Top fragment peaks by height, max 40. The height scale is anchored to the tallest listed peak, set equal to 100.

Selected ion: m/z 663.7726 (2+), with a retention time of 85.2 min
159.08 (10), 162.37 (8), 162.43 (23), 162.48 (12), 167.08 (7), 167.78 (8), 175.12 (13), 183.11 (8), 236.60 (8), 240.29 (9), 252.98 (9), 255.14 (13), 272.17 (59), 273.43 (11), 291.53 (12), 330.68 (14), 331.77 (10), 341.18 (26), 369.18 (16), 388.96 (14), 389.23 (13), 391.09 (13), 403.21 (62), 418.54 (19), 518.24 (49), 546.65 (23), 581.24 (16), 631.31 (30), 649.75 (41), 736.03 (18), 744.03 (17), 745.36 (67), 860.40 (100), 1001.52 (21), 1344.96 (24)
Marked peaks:
| m/z | ion |
|---|---|
| 175.12 | y1 +R |
| 272.17 | y2 +P |
| 403.21 | y3 +M |
| 518.24 | y4 +D |
| 631.31 | y5 +L |
| 745.36 | y6 +N |
| 860.40 | y7 +D |
| 255.14 | y2-NH3 |
| 369.18 | b4-H3PO4 |
| 159.08 | a2 |
Peptide call: GES(+79.97)LDNLDMPR
Match probability: 99%
Mods: phosphorylation on S3
Elemental formula: C50H84N15O23PS
Theoretical neutral mass: 1325.5323 Da
Mass error: -1.2 ppm
Bond coverage: 7 of 10
From protein: LIM domain only protein 7-like isoform X1 (LOC113053374, A0A6P6KSE6)
Observed mass: 1325.531 Da
Residues whose order the peaks leave open: G1-L4

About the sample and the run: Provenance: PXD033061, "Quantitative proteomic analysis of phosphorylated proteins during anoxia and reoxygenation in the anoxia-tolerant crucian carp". Species of origin: Carassius carassius. Recorded for this sample: material: brain; extract: phosphopeptides (TiO2 enrichment). Digestion enzyme: trypsin. Spectrometer: Q Exactive.